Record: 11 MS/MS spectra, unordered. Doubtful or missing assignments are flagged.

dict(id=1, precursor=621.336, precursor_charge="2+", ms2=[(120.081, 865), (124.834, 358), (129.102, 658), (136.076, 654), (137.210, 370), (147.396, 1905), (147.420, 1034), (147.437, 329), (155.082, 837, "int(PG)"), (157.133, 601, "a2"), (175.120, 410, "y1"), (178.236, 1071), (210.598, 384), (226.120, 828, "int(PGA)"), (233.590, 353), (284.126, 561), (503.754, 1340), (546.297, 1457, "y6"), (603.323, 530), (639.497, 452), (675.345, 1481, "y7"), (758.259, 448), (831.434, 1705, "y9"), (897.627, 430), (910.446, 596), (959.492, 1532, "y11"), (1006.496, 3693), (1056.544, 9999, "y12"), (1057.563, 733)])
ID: AIPGAGVESGAVGR at M+1
Conf.: 0.99
Mods: none; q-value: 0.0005; Source protein: LOW QUALITY PROTEIN: nuclear pore complex protein Nup205 (LOC113493667, A0A7E5VGK5); Residues: 1706-1719; Organism: Trichoplusia ni

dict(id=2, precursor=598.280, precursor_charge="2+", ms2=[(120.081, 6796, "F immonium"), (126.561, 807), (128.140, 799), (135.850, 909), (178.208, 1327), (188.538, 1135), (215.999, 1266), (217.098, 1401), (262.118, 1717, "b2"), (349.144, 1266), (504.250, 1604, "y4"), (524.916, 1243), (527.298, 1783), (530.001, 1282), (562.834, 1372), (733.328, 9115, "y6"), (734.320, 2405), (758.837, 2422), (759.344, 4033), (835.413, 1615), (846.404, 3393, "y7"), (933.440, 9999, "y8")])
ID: FNSLNDNTNR at M+1
Conf.: 0.90
Mods: none; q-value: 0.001

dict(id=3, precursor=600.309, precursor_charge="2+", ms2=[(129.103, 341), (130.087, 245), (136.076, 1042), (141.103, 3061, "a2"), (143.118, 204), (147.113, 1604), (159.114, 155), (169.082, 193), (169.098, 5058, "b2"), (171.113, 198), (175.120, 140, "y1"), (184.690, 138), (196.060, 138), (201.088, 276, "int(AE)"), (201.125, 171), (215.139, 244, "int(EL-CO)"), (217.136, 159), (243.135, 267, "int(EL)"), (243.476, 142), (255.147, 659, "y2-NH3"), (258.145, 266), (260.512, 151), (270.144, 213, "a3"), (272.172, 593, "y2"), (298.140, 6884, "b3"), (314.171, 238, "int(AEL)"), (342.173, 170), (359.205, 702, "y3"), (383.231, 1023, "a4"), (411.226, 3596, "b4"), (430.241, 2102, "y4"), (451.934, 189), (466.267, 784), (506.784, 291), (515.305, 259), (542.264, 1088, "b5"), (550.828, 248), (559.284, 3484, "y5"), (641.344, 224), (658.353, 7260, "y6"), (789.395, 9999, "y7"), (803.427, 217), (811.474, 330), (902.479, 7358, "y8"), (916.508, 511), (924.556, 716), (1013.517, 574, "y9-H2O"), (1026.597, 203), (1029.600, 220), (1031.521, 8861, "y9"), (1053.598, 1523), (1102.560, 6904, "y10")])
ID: PAELMVEASPR
Conf.: 0.99
Mods: none; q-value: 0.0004

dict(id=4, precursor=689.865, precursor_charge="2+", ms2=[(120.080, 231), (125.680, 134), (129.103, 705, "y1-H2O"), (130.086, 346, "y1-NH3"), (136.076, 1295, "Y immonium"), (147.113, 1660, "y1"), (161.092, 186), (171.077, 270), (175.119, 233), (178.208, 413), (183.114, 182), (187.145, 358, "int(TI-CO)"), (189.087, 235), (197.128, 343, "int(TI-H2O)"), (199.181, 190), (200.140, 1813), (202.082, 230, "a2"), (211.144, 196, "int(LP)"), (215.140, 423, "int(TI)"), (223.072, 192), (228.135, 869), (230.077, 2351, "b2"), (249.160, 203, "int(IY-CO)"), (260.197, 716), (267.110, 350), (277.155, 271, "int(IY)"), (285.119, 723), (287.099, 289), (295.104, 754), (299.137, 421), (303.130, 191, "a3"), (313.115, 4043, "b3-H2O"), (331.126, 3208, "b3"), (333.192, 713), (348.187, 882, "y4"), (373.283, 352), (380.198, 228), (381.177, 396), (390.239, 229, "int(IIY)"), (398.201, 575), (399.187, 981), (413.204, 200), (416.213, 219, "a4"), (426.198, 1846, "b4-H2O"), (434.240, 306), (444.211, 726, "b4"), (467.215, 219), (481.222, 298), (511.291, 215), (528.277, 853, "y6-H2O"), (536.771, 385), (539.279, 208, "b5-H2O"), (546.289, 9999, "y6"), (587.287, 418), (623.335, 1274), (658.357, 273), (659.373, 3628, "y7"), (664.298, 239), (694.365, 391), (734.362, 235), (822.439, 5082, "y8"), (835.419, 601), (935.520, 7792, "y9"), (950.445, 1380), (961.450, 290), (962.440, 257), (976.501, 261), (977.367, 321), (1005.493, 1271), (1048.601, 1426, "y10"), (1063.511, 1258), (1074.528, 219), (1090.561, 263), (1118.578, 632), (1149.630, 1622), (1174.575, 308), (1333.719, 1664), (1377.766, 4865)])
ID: NN[Deamidated]TIIYLPTGSGK
Conf.: 0.50
Could also be: N[Deamidated]NTIIYLPTGSGK [0.45]
These differ only in where the modification sits.
Source protein: Endoribonuclease Dicer-like (LOC113506323, A0A7E5WVW5); Residues: 29-41; Organism: Trichoplusia ni

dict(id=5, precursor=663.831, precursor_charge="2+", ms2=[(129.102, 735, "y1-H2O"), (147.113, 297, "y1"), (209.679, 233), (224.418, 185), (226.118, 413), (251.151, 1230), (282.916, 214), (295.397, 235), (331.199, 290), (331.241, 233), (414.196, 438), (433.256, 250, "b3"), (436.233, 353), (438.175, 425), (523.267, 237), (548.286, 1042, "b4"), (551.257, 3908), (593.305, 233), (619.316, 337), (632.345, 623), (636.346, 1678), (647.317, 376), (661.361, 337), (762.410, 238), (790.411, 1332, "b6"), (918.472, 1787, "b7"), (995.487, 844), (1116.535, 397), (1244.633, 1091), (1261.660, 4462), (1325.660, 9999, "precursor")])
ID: RLYDLEQM[Oxidation]NK at M+1
Conf.: 0.90
Mods: oxidation on M8; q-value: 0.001; Source protein: Golgin subfamily A member 4-like isoform X1 (LOC113492689, A0A7E5VCV9); Residues: 1157-1166; Organism: Trichoplusia ni

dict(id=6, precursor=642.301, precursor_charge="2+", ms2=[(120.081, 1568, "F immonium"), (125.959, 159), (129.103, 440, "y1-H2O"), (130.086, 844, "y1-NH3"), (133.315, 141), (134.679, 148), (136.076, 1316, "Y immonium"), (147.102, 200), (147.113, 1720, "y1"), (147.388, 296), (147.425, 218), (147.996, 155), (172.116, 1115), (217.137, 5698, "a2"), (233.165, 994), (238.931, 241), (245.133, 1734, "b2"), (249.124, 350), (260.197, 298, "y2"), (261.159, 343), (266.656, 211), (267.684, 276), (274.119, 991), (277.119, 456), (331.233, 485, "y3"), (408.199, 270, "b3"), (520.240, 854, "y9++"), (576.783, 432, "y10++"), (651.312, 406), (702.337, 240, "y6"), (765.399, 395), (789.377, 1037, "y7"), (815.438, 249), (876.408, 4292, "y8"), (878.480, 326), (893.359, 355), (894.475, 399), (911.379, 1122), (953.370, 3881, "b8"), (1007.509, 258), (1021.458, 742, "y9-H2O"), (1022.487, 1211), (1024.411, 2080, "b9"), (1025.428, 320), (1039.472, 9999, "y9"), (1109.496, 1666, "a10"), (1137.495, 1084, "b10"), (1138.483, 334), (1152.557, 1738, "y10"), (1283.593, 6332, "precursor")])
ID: MLYSSSFDALK and a sodium ion in place of a proton (+21.982 Da), position not fixed by the fragments
Conf.: 0.90

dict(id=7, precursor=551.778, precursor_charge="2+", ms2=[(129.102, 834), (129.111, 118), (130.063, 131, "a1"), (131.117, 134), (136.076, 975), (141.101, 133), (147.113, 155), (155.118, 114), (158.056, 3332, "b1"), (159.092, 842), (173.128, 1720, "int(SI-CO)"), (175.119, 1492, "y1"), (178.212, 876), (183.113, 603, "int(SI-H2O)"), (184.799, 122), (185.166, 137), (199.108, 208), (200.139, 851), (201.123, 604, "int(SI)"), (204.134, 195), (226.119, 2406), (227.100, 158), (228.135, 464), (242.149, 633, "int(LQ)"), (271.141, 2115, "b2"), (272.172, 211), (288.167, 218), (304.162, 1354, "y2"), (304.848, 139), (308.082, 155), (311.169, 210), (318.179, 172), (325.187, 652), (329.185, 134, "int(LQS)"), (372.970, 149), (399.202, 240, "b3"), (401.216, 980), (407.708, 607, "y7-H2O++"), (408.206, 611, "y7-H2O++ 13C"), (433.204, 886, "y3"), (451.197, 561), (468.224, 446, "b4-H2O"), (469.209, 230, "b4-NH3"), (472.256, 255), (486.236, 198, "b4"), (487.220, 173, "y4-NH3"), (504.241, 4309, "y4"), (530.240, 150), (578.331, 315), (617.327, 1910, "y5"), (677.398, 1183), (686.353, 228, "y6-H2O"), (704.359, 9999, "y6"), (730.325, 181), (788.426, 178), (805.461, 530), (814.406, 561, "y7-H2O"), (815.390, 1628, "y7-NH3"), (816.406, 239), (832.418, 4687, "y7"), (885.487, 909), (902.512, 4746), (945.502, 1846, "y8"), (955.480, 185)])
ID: [Carbamyl]-NLQSIAEER
Conf.: 0.90
Mods: carbamylation on the N-terminus; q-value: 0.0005

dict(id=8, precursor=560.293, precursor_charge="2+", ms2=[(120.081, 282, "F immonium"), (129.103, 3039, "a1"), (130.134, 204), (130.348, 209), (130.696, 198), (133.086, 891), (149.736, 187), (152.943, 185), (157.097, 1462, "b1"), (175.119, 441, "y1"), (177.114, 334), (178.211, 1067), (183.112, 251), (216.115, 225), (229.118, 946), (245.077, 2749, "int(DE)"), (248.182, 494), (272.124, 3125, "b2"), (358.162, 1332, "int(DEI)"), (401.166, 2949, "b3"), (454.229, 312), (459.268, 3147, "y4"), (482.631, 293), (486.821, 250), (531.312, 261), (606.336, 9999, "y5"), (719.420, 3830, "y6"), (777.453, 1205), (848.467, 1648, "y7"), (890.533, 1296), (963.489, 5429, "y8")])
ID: [Carbamyl]-IDEIFGNLR
Conf.: 0.85
Could also be: anything else [0.15]
Mods: carbamylation on the N-terminus; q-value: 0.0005

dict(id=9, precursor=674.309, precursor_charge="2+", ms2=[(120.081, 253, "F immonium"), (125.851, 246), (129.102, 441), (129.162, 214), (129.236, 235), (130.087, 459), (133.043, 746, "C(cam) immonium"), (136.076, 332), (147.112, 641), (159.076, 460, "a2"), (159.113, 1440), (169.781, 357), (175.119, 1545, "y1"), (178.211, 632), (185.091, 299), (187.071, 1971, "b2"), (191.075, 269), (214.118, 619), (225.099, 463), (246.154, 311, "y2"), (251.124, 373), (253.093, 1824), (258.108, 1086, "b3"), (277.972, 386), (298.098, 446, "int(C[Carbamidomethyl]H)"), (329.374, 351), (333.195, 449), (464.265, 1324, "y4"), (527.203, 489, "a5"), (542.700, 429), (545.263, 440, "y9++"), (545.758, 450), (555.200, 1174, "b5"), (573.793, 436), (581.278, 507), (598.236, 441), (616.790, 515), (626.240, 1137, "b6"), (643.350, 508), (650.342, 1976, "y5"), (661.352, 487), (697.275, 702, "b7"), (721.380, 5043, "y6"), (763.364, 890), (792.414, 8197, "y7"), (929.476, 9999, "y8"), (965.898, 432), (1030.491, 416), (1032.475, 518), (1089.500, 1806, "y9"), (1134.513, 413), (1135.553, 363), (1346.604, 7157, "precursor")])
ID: DAAC[Carbamidomethyl]HAAWAFAR at M+1
Conf.: 0.99
Mods: carbamidomethylation on C4; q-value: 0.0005; Source protein: Tubulin-specific chaperone D (LOC113500838, A0A7E5WAT0); Residues: 460-471; Organism: Trichoplusia ni

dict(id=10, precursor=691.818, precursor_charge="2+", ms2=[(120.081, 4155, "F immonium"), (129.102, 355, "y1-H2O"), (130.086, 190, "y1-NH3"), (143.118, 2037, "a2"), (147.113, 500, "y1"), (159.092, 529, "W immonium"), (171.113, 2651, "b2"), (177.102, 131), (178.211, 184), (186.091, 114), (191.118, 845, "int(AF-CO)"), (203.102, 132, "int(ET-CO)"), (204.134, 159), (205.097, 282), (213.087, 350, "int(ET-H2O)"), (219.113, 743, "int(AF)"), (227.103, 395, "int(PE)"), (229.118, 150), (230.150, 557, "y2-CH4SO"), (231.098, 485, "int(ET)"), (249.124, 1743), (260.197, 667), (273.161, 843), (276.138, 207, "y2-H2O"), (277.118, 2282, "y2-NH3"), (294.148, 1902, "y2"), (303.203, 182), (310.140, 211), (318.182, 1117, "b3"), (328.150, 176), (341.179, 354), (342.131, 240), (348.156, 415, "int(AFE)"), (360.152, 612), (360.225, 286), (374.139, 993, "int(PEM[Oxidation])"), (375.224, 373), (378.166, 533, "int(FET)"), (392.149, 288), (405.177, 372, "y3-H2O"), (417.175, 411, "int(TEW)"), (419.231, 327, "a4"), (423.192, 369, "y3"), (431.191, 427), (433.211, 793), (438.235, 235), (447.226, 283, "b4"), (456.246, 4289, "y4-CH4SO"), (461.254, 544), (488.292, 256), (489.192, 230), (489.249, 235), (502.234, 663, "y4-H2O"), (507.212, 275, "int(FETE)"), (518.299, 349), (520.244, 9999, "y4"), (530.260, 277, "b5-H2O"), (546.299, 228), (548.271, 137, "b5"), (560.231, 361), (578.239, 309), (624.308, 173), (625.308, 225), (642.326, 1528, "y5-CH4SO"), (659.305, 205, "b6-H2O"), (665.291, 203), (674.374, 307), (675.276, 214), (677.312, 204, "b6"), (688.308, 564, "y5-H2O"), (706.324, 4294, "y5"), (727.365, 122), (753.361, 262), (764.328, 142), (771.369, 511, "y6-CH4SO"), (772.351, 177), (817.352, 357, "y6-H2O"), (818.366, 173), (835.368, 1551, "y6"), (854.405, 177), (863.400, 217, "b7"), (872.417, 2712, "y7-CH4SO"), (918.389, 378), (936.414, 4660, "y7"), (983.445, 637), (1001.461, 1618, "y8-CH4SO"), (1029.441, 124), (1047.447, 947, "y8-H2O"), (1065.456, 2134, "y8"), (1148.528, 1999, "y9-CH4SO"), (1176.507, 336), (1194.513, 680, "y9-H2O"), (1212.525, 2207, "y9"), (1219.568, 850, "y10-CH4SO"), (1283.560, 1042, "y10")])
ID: VAFETEWPEM[Oxidation]K
Conf.: 0.99
Mods: oxidation on M10; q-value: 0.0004; Source protein: glutathione transferase (LOC113497263, A0A7E5VWQ0); Residues: 34-44; Organism: Trichoplusia ni

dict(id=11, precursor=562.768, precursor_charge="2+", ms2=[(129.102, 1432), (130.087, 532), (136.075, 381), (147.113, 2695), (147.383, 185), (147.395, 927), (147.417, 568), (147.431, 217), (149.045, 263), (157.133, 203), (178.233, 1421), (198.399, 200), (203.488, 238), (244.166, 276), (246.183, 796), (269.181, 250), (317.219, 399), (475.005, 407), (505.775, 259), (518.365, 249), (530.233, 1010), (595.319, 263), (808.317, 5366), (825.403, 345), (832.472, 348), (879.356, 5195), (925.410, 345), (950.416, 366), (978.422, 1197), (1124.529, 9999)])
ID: no peptide assigned

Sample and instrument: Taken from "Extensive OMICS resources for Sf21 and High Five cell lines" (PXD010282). Species listed for the study: Spodoptera frugiperda and Trichoplusia ni. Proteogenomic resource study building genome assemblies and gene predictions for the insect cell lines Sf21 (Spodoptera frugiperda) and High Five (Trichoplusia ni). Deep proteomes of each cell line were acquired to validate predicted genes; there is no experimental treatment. The proteins were cleaved with trypsin. Processing: isotope clusters collapsed and converted to charge 1; other peaks left as measured.